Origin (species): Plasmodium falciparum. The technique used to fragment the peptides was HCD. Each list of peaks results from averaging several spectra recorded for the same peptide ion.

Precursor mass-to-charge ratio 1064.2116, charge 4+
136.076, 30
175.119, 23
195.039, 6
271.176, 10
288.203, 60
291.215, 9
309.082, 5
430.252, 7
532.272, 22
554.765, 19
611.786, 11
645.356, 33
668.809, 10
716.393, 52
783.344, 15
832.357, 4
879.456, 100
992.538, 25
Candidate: [iTRAQ4plex]-REPTHNNDNNNDNNNNDNNNDNNYNYIYAIEDIR [very likely, 90%]
Modifications: an iTRAQ 4-plex tag on the N-terminus
Molecular formula: C169[13C]3H253N58[15N]O69
Theoretical neutral mass: 4252.8173 Da
Explained intensity: 94%
Backbone bonds with an ion: 12 of 33
Peak identities:
b6: 879.456
y2: 288.203
y6: 716.393
y5: 645.356
Imm-Y: 136.076
y8: 992.538
y1: 175.119
y4: 532.272
b8(2+): 554.765
b12(2+): 783.344
b9(2+): 611.786
b10(2+): 668.809
y2-NH3: 271.176
b2: 430.252